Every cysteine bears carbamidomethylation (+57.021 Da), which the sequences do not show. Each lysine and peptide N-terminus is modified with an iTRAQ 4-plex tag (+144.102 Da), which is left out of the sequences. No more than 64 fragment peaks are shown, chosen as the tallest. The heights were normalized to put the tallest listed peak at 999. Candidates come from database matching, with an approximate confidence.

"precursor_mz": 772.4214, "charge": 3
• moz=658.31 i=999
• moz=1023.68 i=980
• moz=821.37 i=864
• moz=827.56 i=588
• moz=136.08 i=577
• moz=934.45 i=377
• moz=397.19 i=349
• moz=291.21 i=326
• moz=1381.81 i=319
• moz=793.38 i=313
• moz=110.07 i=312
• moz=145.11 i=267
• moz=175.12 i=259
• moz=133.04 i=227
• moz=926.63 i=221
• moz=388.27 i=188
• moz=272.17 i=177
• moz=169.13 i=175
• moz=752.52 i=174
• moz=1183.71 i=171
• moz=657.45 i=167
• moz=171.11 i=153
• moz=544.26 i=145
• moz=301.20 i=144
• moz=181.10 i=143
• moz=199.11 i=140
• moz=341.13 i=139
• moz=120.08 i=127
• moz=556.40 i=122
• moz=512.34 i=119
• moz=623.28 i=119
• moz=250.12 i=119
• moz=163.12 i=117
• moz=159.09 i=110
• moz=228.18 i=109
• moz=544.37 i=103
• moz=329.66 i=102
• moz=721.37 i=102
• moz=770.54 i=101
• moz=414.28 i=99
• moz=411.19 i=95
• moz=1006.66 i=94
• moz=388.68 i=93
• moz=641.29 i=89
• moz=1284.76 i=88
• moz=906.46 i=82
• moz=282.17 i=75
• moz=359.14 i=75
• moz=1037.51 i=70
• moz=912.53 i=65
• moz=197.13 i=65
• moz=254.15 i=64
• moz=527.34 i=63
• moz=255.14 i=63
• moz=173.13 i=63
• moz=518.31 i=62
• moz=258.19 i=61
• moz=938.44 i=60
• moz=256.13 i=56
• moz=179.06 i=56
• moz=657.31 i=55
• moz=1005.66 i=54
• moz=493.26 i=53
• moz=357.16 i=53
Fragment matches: imm H at 110.07, imm F at 120.08, imm C(cam) at 133.04, imm Y at 136.08, cleaved tag at 145.11, int. PV-28 at 169.13, int. GL at 171.11, y1 at 175.12, int. PT-18 at 181.10, int. PV at 197.13, int. PT at 199.11, int. PVG at 254.15, y2-17 at 255.14, y2 at 272.17, b1 at 282.17, b4^2 at 329.66, int. PTC-18 at 341.13, int. CPV at 357.16, int. PTC at 359.14, b2 at 397.19, b5^2 at 411.19, y6^2 at 414.28, y8^2 at 512.34, y3-17 at 527.34, b3 at 544.26, y3 at 544.37, int. GLIK at 556.40, y4 at 657.45, b4 at 658.31, int. PVGLIK at 752.52, y5 at 770.54, a5 at 793.38, b5 at 821.37, y6 at 827.56, a6 at 906.46, y7 at 926.63, b6 at 934.45, y8-17 at 1006.66, y8 at 1023.68, y9 at 1183.71, y10 at 1284.76, y11 at 1381.81
Candidate: HDFNYLPTCPVGLIKPR
Estimated confidence: 99%
Lower-ranked matches: -
Mods: only the fixed ones
Theoretical neutral mass: 2314.2500 Da
Mass error: -3.3 ppm
Intensity explained: 82%
Bonds covered: 16 of 16
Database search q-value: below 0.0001
Taxon: Mus musculus
Measured neutral mass: 2314.242 Da

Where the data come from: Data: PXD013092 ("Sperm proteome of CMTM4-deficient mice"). The origin of the sample is Mus musculus. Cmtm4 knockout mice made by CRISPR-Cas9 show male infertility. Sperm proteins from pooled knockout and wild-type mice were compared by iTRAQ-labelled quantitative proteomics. Conditions of this sample: material: sperm; itraq mix: Cmtm4 knockout and wild type. Enzyme: trypsin. The measurements were made on Q Exactive.